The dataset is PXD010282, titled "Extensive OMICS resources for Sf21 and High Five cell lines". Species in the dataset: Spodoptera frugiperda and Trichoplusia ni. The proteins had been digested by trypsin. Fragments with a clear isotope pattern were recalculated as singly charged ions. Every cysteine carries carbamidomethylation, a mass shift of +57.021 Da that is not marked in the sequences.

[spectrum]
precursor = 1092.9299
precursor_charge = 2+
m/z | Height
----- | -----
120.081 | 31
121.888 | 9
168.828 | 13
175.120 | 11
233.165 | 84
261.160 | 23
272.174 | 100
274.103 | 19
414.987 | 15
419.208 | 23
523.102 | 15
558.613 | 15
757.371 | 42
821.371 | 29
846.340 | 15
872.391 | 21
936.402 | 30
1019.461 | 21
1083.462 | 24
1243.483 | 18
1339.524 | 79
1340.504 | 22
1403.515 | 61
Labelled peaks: y1 (175.120); y2 (272.174); y3 (419.208); y6 (821.371); y7 (936.402); y8 (1083.462); y9 (1243.483); y10 (1403.515); b2 (261.160); y6-CH4SO (757.371); y7-CH4SO (872.391); y8-CH4SO (1019.461); y10-CH4SO (1339.524); a2 (233.165); int. TGD (274.103); F immonium (120.081)
Sequence: FLTGDTM[Oxidation]CCFDCELM[Oxidation]PR
Match confidence: 99%
Modifications: oxidation on M7 and oxidation on M15 | Monoisotopic mass: 2183.8454 Da | Cleavages seen: 9 of 16 | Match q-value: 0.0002 | Observed mass: 2183.845 Da | Order not shown by the fragments: F1-L2, T3-M7, C12-L14